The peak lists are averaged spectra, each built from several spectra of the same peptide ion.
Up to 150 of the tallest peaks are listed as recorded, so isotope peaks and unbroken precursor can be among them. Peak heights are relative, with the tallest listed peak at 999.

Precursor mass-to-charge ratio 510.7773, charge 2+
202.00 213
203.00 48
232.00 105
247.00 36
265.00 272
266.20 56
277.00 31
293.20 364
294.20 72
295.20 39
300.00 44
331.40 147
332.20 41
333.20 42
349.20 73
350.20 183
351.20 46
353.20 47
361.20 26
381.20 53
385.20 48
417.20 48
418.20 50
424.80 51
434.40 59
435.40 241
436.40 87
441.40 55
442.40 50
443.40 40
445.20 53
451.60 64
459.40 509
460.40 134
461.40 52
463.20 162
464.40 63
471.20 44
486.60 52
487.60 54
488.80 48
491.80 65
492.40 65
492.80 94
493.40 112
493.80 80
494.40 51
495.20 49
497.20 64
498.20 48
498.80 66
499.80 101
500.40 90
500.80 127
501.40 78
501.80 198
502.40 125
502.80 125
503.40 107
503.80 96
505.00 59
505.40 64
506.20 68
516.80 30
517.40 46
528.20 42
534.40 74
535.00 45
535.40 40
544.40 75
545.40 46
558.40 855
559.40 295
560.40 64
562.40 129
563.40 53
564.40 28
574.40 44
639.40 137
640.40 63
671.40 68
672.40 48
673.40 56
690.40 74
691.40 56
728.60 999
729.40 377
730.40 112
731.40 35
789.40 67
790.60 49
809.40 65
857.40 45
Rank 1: YEGLVQVGR
Estimated probability: 99%
Formula: C45H73N13O14; Explained intensity: 53%
Assigned peaks:
mz,ion
232.00,y2
331.40,y3
459.40,y4
558.40,y5
671.40,y6
728.60,y7
293.20,b2
350.20,b3
463.20,b4
562.40,b5
690.40,b6
789.40,b7
544.40,b5-18
673.40,b6-17
265.00,a2
501.80,prec-18^2
351.20,b3 M+1
460.40,y4 M+1
464.40,b4 M+1
559.40,y5 M+1
563.40,b5 M+1
729.40,y7 M+1

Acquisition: The sample was sourced from Danio rerio. The method of fragmentation was CID. Expect fragment mass errors of up to 0.5 m/z.